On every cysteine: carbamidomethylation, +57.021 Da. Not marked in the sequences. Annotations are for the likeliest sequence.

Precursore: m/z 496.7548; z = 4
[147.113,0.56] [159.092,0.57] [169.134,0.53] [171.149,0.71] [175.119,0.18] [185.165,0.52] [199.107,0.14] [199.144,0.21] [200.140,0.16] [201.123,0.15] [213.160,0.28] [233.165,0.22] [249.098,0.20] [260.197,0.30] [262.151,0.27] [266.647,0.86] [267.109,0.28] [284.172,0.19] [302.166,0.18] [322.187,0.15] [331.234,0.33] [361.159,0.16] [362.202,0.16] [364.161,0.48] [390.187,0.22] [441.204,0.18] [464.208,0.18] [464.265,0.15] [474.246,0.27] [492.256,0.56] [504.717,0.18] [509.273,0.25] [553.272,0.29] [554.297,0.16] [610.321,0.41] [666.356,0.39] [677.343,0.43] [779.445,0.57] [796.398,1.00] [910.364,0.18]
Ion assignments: 147.11 is y1 +K; 260.20 is y2 +L; 331.23 is y3 +A; 677.34 is y12(2+); 492.26 is p-H2O(4+); 364.16 is int(PEH); 159.09 is W immonium
Proposed sequence: APEHPVPTGHEDSWIALK
How sure: low
Alternatives: none found

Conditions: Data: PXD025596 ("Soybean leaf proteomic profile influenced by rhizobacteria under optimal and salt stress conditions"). This one is from Glycine max. Recorded for this sample: material: leaf; setting: growth chamber, vermiculite; time: 28 days after planting. Enzyme used for proteolysis: trypsin. Instrument for these spectra: Q Exactive HF.